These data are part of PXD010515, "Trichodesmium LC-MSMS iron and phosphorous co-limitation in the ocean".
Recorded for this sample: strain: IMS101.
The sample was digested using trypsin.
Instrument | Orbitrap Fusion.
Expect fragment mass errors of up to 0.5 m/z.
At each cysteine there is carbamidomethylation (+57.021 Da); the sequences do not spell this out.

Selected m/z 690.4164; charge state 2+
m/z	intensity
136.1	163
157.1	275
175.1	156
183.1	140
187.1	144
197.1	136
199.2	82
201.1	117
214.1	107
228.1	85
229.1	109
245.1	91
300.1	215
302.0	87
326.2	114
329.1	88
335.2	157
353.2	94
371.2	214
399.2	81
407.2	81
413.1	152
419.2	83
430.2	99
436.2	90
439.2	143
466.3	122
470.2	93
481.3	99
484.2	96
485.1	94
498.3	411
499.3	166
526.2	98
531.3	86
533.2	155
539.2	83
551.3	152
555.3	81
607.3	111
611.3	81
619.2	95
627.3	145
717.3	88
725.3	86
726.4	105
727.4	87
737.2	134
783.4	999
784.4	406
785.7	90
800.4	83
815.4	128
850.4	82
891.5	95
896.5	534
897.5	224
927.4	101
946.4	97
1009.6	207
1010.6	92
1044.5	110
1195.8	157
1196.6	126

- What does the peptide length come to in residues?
  13 residues in total.

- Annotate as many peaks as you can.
  175.1  y1 +R
498.3  y4 +PLL
627.3  y5 +E
726.4  y6 +V
783.4  y7 +G
896.5  y8 +L
1009.6  y9 +L
1195.8  y11 +GE
371.2  b4
484.2  b5 +L
481.3  y4-NH3
353.2  b4-H2O
466.3  b5-H2O
214.1  a3
157.1  a2 or y1-H2O
499.3  y4+i
784.4  y7+i
897.5  y8+i
1010.6  y9+i
1196.6  y11+i

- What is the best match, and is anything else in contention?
  AIGELLGVEPLLR
Confidence: 99%

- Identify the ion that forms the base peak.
  m/z 783.4 is assigned as y7, that is, the last 7 residues (GVEPLLR), charge 1+.

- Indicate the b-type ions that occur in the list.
  b4 and b5.